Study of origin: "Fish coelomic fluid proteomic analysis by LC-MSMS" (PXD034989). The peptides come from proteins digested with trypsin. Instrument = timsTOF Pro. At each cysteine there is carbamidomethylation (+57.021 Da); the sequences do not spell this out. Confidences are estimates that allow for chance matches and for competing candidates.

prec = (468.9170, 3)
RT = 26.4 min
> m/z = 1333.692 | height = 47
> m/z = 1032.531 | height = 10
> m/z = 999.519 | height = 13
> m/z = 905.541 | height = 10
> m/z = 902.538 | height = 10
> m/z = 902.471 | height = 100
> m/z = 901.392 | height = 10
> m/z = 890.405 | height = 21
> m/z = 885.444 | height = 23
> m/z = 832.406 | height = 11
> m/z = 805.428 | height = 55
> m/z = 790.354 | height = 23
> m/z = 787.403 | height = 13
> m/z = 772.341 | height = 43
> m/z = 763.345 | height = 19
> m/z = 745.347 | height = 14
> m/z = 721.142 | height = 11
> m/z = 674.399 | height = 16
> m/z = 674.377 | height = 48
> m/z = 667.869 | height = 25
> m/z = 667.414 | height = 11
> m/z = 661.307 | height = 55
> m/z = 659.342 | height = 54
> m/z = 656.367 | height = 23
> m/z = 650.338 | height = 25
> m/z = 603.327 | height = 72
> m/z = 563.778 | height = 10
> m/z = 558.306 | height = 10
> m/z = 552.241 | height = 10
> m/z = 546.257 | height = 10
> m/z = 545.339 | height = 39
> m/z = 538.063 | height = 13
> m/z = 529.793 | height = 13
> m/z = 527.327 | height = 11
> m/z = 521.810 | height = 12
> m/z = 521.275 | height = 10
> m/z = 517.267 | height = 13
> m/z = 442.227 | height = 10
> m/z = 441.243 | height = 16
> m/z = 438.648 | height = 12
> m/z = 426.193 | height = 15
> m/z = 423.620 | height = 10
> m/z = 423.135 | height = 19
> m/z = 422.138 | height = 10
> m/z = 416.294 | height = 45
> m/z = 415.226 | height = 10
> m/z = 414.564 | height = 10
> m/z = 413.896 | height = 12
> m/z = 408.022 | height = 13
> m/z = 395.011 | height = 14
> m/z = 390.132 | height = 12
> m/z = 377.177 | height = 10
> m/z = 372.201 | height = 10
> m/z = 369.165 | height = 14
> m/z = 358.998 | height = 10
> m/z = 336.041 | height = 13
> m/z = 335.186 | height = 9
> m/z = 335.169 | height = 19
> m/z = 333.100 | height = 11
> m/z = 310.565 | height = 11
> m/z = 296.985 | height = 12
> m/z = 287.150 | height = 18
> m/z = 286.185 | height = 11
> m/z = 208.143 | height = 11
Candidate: AQFRPMEELKR 0.99
Chemical formula: C61H101N19O17S; Monoisotopic mass: 1403.7344 Da; Precursor error: -3.7 ppm; Matched intensity: 41%; Bonds covered: 8 of 10; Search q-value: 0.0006; Neutral mass: 1403.729 Da; Stretches of unproven order: L9-R11
Annotated peaks:
> m/z = 1333.692 | height = 47 | assignment = y10
> m/z = 1032.531 | height = 10 | assignment = n/a
> m/z = 999.519 | height = 13 | assignment = n/a
> m/z = 905.541 | height = 10 | assignment = n/a
> m/z = 902.538 | height = 10 | assignment = n/a
> m/z = 902.471 | height = 100 | assignment = y7
> m/z = 901.392 | height = 10 | assignment = n/a
> m/z = 890.405 | height = 21 | assignment = n/a
> m/z = 885.444 | height = 23 | assignment = y7-17
> m/z = 832.406 | height = 11 | assignment = n/a
> m/z = 805.428 | height = 55 | assignment = y6
> m/z = 790.354 | height = 23 | assignment = n/a
> m/z = 787.403 | height = 13 | assignment = y6-18
> m/z = 772.341 | height = 43 | assignment = n/a
> m/z = 763.345 | height = 19 | assignment = n/a
> m/z = 745.347 | height = 14 | assignment = n/a
> m/z = 721.142 | height = 11 | assignment = n/a
> m/z = 674.399 | height = 16 | assignment = n/a
> m/z = 674.377 | height = 48 | assignment = y5
> m/z = 667.869 | height = 25 | assignment = n/a
> m/z = 667.414 | height = 11 | assignment = n/a
> m/z = 661.307 | height = 55 | assignment = n/a
> m/z = 659.342 | height = 54 | assignment = n/a
> m/z = 656.367 | height = 23 | assignment = y5-18
> m/z = 650.338 | height = 25 | assignment = n/a
> m/z = 603.327 | height = 72 | assignment = y9^2+
> m/z = 563.778 | height = 10 | assignment = n/a
> m/z = 558.306 | height = 10 | assignment = n/a
> m/z = 552.241 | height = 10 | assignment = n/a
> m/z = 546.257 | height = 10 | assignment = n/a
> m/z = 545.339 | height = 39 | assignment = y4
> m/z = 538.063 | height = 13 | assignment = n/a
> m/z = 529.793 | height = 13 | assignment = y8^2+
> m/z = 527.327 | height = 11 | assignment = y4-18
> m/z = 521.810 | height = 12 | assignment = n/a
> m/z = 521.275 | height = 10 | assignment = y8-17^2+
> m/z = 517.267 | height = 13 | assignment = n/a
> m/z = 442.227 | height = 10 | assignment = n/a
> m/z = 441.243 | height = 16 | assignment = n/a
> m/z = 438.648 | height = 12 | assignment = n/a
> m/z = 426.193 | height = 15 | assignment = n/a
> m/z = 423.620 | height = 10 | assignment = n/a
> m/z = 423.135 | height = 19 | assignment = n/a
> m/z = 422.138 | height = 10 | assignment = n/a
> m/z = 416.294 | height = 45 | assignment = y3
> m/z = 415.226 | height = 10 | assignment = n/a
> m/z = 414.564 | height = 10 | assignment = n/a
> m/z = 413.896 | height = 12 | assignment = n/a
> m/z = 408.022 | height = 13 | assignment = n/a
> m/z = 395.011 | height = 14 | assignment = n/a
> m/z = 390.132 | height = 12 | assignment = int MEE
> m/z = 377.177 | height = 10 | assignment = n/a
> m/z = 372.201 | height = 10 | assignment = n/a
> m/z = 369.165 | height = 14 | assignment = n/a
> m/z = 358.998 | height = 10 | assignment = n/a
> m/z = 336.041 | height = 13 | assignment = n/a
> m/z = 335.186 | height = 9 | assignment = n/a
> m/z = 335.169 | height = 19 | assignment = n/a
> m/z = 333.100 | height = 11 | assignment = n/a
> m/z = 310.565 | height = 11 | assignment = n/a
> m/z = 296.985 | height = 12 | assignment = n/a
> m/z = 287.150 | height = 18 | assignment = n/a
> m/z = 286.185 | height = 11 | assignment = y2-17
> m/z = 208.143 | height = 11 | assignment = n/a